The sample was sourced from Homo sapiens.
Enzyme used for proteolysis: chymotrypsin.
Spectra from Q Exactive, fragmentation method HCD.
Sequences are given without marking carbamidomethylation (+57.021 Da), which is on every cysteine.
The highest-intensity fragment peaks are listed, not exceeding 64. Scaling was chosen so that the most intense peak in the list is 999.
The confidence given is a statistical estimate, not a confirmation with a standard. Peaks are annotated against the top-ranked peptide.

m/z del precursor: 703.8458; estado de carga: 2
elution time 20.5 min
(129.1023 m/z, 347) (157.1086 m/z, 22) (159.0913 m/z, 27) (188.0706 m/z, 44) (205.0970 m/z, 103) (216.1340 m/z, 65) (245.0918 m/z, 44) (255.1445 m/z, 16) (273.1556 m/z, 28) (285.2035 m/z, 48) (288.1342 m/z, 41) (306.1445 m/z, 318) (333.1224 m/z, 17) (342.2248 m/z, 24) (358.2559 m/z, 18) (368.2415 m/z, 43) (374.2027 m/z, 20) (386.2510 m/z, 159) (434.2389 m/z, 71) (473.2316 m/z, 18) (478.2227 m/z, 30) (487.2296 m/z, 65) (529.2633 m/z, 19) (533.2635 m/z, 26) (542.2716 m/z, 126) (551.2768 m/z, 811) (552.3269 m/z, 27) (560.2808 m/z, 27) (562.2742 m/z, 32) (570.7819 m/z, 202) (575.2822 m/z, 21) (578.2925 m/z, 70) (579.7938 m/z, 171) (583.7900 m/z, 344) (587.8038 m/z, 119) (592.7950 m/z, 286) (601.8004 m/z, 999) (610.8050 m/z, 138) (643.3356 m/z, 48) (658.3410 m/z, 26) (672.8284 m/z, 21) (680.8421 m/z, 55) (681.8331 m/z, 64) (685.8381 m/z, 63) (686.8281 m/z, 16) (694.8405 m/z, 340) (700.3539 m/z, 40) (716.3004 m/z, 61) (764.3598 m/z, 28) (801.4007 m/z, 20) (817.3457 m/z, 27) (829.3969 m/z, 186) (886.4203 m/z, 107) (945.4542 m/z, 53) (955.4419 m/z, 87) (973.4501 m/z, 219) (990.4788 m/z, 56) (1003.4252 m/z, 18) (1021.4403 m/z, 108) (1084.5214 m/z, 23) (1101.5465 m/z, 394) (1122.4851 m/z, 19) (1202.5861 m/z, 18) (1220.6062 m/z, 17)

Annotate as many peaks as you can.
{"Imm-W": 159.0913, "y1": 205.0970, "internal-SK": 216.1340, "internal-GSK-H2O": 255.1445, "internal-GSK": 273.1556, "b2": 285.2035, "y2-H2O": 288.1342, "y2": 306.1445, "a3": 358.2559, "b3-H2O": 368.2415, "internal-GSKT": 374.2027, "b3": 386.2510, "y3": 434.2389, "b9-H2O++": 478.2227, "b9++": 487.2296, "b10-H2O++": 542.2716, "b10++": 551.2768, "y5-H2O": 560.2808, "y5": 578.2925, "b11-H2O++": 592.7950, "b11++": 601.8004, "b5": 643.3356, "p-H2O++": 694.8405, "b6": 700.3539, "y7": 764.3598, "a7": 801.4007, "b7": 829.3969, "b8": 886.4203, "a9": 945.4542, "b9-H2O": 955.4419, "b9": 973.4501, "y9-H2O": 1003.4252, "y9": 1021.4403, "b10-NH3": 1084.5214, "b10": 1101.5465, "y10": 1122.4851, "b11": 1202.5861}

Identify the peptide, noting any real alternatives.
RKTPCGEGSKTW (0.99)

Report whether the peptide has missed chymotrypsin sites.
None.